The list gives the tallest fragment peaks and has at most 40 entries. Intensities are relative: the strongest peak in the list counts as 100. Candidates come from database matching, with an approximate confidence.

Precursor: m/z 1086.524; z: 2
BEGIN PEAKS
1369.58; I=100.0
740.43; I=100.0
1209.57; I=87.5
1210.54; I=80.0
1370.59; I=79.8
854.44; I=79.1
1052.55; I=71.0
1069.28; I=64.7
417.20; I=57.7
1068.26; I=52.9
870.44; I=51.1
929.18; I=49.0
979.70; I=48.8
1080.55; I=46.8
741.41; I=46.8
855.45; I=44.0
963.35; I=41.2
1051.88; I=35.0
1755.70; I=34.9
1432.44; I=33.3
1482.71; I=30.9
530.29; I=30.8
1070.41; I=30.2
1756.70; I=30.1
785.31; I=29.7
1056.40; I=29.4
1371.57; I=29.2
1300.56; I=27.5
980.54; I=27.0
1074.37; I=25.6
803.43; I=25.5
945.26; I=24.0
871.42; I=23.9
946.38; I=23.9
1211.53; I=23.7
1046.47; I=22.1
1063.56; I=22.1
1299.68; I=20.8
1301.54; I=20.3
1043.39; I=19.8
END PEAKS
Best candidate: unknown

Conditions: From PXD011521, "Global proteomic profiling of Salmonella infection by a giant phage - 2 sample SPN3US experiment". Digested with trypsin. The spectra were recorded on LTQ Orbitrap Velos. Fragment m/z values are accurate only to about 0.5.